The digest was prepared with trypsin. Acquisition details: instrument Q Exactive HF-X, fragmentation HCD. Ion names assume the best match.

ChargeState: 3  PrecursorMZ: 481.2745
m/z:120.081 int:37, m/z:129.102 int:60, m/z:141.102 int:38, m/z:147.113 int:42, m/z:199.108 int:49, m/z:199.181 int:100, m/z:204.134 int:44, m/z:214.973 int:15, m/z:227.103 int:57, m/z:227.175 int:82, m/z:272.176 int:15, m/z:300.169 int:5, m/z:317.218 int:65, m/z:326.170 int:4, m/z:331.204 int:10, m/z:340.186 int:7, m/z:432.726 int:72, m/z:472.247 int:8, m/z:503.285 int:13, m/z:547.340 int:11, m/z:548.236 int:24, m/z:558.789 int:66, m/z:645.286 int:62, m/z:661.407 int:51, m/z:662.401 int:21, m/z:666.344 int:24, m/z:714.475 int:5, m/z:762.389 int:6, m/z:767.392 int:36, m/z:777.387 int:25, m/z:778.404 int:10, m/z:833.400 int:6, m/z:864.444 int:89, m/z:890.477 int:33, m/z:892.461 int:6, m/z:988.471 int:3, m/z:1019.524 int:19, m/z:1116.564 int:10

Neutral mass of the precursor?
1440.802 Da [(m/z − 1.00728) × 3].

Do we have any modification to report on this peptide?
No, none.

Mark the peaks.
129.102: y1-18
147.113: y1
199.181: a2
227.175: b2
326.170: int VPE
340.186: int PEI
547.340: y4
558.789: y9(2+)
777.387: y6
890.477: y7
1019.524: y8
1116.564: y9

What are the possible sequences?
#1 LLVPEIDDIMRK (0.99)

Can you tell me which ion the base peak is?
The identity of the m/z 199.181 peak is a2: the first 2 residues (LL), charge 1+, minus CO.

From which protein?
Small subunit processome component 20 homolog (Utp20, Q5XG71), residues 2236 to 2247.

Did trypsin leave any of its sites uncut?
1, C-terminal to R11.